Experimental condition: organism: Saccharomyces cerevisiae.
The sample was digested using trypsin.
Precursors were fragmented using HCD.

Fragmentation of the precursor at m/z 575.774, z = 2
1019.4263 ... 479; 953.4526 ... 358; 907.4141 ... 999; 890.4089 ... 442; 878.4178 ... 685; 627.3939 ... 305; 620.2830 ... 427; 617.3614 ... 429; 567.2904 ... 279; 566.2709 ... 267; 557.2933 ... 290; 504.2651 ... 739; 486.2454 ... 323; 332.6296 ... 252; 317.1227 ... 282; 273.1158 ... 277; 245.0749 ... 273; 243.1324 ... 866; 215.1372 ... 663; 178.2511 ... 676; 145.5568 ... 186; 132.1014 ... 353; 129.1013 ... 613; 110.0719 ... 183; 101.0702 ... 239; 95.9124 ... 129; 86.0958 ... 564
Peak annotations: y1 = 132.1014; y4 = 504.2651; y5 = 617.3614; y7 = 878.4178; b3 = 273.1158; b8 = 890.4089; b9 = 1019.4263; y2-H2O = 243.1324; int. DE = 245.0749; immonium L/I = 86.0958; immonium Q = 101.0702
Best candidate: SGQNM[Oxidation]LKDEL - 99%
Calculated monoisotopic mass: 1149.5336 Da; Share of listed intensity explained: 46%; Bond coverage: 5 of 9; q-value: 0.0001; Neutral mass: 1149.533 Da